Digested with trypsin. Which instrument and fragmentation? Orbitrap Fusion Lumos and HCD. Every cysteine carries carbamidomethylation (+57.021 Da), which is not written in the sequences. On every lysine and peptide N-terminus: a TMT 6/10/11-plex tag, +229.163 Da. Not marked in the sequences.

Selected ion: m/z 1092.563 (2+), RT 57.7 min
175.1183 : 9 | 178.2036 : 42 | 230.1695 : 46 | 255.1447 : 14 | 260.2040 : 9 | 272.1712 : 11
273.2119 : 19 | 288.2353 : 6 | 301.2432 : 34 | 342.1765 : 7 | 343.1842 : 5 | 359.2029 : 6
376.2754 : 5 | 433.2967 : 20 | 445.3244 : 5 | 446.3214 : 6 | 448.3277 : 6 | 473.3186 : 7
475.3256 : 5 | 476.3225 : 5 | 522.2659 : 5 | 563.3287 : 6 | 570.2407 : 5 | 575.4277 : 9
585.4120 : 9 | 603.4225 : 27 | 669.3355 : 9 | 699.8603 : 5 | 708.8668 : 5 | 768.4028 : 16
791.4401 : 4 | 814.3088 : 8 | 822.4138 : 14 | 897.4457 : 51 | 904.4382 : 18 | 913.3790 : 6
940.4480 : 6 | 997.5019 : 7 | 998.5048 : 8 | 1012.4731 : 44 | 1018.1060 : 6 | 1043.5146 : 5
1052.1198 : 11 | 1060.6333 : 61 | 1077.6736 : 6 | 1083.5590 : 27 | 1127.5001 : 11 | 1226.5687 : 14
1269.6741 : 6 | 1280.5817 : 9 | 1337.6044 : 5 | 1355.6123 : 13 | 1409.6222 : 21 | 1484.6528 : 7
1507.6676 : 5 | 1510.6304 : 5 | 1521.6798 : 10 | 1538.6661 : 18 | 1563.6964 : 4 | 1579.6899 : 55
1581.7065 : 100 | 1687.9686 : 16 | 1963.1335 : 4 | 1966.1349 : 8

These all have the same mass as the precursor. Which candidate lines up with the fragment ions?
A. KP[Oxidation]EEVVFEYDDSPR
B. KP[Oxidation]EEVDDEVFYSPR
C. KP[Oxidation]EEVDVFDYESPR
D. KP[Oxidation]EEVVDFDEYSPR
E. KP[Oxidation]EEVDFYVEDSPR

B, that is, KP[Oxidation]EEVDDEVFYSPR. Count of matched b and y ions: 7 for A, 13 for B, 8 for C, 8 for D and 9 for E.

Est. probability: 90%
Annotated peaks:
175.1183,y1
272.1712,y2
359.2029,y3
522.2659,y4
669.3355,y5
768.4028,y6
897.4457,y7
1012.4731,y8
1127.5001,y9
1226.5687,y10
1355.6123,y11
1484.6528,y12
708.8668,b8^2+
255.1447,y2-17
342.1765,y3-17
1337.6044,y11-18
1579.6899,y13-18
1269.6741,b7-18
699.8603,b8-18^2+
1083.5590,parent-18^2+
230.1695,intact tag